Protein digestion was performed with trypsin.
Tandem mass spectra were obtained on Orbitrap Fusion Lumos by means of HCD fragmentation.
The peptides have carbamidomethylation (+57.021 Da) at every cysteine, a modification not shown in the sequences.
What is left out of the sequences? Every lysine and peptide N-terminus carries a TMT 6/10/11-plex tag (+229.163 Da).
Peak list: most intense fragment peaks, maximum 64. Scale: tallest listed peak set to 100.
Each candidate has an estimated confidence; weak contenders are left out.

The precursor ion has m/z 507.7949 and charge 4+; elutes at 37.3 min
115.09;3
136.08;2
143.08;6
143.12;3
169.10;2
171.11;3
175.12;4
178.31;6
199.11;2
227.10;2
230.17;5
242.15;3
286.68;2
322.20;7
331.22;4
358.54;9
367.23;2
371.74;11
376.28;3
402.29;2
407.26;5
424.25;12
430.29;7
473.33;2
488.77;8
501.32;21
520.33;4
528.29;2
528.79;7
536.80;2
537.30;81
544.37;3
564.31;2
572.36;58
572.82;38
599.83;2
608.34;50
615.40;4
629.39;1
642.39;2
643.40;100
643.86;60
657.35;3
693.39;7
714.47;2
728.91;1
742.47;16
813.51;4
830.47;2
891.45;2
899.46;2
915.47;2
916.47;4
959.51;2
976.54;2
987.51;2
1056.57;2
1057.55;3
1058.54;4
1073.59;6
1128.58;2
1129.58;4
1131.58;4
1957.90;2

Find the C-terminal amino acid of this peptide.
R, arginine.

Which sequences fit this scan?
TVAAAVAAAPENSNKR - 99%

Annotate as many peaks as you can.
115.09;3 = int(AA-28)
136.08;2 = ?
143.08;6 = int(AA)
143.12;3 = int(VA-28)
169.10;2 = int(AP)
171.11;3 = int(VA)
175.12;4 = y1
178.31;6 = ?
199.11;2 = int(PE-28)
227.10;2 = int(PE)
230.17;5 = intact tag
242.15;3 = int(VAA)
286.68;2 = ?
322.20;7 = ?
331.22;4 = b1
358.54;9 = y7^3
367.23;2 = y4^2
371.74;11 = ?
376.28;3 = ?
402.29;2 = a2
407.26;5 = ?
424.25;12 = y5^2
430.29;7 = b2
473.33;2 = a3
488.77;8 = y6^2
501.32;21 = b3
520.33;4 = ?
528.29;2 = y7-18^2
528.79;7 = y7-17^2
536.80;2 = ?
537.30;81 = y7^2
544.37;3 = a4
564.31;2 = y8-17^2
572.36;58 = b4
572.82;38 = y8^2
599.83;2 = y9-17^2
608.34;50 = y9^2
615.40;4 = a5
629.39;1 = y3-17
642.39;2 = ?
643.40;100 = b5
643.86;60 = y10^2
657.35;3 = ?
693.39;7 = y11^2
714.47;2 = a6
728.91;1 = y12^2
742.47;16 = b6
813.51;4 = b7
830.47;2 = y5-17
891.45;2 = ?
899.46;2 = ?
915.47;2 = ?
916.47;4 = ?
959.51;2 = y6-17
976.54;2 = y6
987.51;2 = ?
1056.57;2 = y7-17
1057.55;3 = ?
1058.54;4 = ?
1073.59;6 = y7
1128.58;2 = ?
1129.58;4 = ?
1131.58;4 = ?
1957.90;2 = ?

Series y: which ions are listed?
y1, y4, y5, y6, y7, y8, y9, y10, y11 and y12.

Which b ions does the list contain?
b1, b2, b3, b4, b5, b6 and b7.